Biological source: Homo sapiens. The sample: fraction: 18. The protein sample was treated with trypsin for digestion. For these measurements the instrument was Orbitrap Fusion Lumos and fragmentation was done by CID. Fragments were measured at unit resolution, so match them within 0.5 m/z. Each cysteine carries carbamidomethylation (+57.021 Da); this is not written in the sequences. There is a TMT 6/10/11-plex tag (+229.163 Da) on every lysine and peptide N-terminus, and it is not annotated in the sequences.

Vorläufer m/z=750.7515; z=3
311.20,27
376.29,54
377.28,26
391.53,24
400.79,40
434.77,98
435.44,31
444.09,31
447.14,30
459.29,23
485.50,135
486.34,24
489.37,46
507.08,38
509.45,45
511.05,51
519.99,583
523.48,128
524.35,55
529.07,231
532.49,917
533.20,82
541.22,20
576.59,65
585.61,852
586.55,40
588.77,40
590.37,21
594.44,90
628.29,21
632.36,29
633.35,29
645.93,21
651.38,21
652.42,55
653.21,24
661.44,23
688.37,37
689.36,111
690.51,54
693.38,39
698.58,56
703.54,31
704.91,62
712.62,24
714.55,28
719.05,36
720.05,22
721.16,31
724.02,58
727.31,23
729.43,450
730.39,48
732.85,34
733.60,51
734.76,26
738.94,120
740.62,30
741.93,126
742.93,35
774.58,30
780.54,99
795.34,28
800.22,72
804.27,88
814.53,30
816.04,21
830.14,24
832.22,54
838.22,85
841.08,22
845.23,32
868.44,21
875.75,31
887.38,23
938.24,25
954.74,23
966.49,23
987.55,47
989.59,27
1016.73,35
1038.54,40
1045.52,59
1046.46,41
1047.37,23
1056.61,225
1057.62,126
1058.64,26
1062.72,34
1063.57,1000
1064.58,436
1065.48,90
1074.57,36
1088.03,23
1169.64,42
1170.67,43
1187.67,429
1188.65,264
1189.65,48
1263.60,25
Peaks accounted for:
- y1 +K, 376.29
- y2 +M[Oxidation], 523.48
- y3 +E, 652.42
- y6 +NVT, 966.49
- y7 +P, 1063.57
- y7++, 532.49
- y9 +SI, 1263.60
- b4, 698.58
- b7 +TST, 987.55
- b8 +S, 1074.57
- b9 +I, 1187.67
- b9++, 594.44
- b8-H2O, 1056.61
- b8-H2O++, 529.07
- b9-H2O++, 585.61
- y2 iso1, 524.35
- b8-H2O iso1, 1057.62
- y7 iso1, 1064.58
- b9 iso1, 1188.65
Putative peptide: LNLQTSTSIPNVTEM[Oxidation]K
Probability correct: 99%
Mods: oxidation on M15
Precursor mass error: -0.7 ppm
Bonds covered: 8 of 15
Protein: Integrin alpha-2 (ITGA2, P17301)
Residues: 95-110